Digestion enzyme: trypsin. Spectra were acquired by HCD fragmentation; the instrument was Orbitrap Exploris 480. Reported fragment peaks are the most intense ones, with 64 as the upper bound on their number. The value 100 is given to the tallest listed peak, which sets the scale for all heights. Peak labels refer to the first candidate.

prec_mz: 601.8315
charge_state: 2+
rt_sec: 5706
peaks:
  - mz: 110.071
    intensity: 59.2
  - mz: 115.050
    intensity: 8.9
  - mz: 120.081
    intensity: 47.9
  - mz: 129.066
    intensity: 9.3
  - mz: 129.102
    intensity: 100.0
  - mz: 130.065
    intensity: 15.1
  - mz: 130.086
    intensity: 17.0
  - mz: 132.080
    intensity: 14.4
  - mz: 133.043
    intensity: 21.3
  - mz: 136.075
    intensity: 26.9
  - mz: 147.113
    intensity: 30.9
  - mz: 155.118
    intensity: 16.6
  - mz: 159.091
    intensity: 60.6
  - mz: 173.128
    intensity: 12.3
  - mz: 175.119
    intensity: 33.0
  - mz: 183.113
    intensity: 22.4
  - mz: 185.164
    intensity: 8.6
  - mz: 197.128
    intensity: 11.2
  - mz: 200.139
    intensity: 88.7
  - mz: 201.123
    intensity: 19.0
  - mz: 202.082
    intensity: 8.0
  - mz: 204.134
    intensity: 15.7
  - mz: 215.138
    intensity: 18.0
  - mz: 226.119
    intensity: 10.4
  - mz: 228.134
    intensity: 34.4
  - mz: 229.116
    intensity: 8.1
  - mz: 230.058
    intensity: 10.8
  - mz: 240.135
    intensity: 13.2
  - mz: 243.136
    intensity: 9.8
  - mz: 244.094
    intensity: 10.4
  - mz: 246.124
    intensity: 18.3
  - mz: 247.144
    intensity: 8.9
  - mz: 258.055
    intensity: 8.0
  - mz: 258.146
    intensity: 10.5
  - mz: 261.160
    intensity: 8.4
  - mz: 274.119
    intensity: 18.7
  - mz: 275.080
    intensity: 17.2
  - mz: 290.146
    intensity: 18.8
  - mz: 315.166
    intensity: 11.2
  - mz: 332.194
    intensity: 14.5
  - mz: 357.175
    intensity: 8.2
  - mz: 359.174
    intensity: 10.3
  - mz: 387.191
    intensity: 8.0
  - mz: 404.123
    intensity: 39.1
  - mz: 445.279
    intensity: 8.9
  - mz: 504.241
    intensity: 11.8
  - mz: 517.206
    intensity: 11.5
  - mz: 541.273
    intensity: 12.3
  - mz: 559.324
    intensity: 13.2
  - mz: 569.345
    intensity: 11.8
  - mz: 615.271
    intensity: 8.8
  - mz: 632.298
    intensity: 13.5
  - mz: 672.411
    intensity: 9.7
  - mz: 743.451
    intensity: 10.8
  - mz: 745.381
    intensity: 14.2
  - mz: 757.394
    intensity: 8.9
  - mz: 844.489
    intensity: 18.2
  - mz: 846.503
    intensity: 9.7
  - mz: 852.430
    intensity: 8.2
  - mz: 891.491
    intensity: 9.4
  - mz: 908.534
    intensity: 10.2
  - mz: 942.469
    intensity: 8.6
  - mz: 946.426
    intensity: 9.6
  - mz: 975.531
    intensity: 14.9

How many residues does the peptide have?
It has 11 residues.

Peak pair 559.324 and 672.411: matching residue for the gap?
The two peaks differ by 113.087; this matches leucine or isoleucine (L/I), residue mass 113.084.

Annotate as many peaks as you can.
y1-H2O 129.102 | a2 200.139 | b2 228.134 | y1 147.113 | y8 844.489 | y1-NH3 130.086 | y2 204.134 | y9 975.531 | y3 332.194 | y5 559.324 | y3-NH3 315.166 | y7 743.451 | b3 359.174 | y6 672.411 | y4 445.279

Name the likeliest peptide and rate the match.
NLMTALNIQGK, probability 99%

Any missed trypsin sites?
Count: 0.

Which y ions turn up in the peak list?
y1, y2, y3, y4, y5, y6, y7, y8 and y9.

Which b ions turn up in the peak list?
b2 and b3.